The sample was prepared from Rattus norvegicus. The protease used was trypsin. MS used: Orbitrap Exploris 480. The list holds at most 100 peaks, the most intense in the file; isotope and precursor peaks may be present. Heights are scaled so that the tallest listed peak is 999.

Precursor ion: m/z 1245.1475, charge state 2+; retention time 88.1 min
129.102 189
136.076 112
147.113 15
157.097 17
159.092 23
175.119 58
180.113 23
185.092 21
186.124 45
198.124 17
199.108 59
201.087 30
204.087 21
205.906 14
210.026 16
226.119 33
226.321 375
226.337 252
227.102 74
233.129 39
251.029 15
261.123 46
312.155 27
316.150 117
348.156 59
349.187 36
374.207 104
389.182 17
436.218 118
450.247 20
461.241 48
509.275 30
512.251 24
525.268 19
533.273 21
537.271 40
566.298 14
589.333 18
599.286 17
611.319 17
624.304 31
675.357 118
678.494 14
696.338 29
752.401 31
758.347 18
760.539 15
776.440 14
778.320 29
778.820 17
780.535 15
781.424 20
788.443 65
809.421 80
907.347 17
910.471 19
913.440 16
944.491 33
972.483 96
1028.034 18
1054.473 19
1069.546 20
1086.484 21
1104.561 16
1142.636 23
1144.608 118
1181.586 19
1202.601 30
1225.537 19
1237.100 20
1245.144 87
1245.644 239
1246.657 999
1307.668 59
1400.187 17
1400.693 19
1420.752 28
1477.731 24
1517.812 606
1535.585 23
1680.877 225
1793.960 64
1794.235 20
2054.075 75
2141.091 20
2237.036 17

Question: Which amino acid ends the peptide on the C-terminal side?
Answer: R, that is, arginine.

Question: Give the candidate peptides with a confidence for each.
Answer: YGKSPYLYPLYGLGELPQGFAR
Conf.: 99%
Also possible: none close

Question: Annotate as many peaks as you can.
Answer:
  1517.812 y14
  1245.644 prec²⁺ M+1
  1680.877 y15
  436.218 b4
  675.357 y6
  1144.608 y11
  136.076 imm Y
  374.207 int PYL
  972.483 b8
  1245.144 prec²⁺
  809.421 b7
  2054.075 y18
  788.443 y7
  1793.960 y16
  348.156 int SPY
  1307.668 y12
  175.119 y1
  461.241 int SPYL
  261.123 int PY
  186.124 int GK
  537.271 int PYLY
  233.129 int PY-CO
  349.187 b3
  944.491 a8
  226.119 int PQ
  696.338 b6
  1420.752 y13
  185.092 int SP
  533.273 b5
  2141.091 y19
  450.247 y4
  781.424 a7
  1069.546 b9
  157.097 int SP-CO
  198.124 int PQ-CO

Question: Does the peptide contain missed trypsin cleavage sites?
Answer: 1, namely after K3.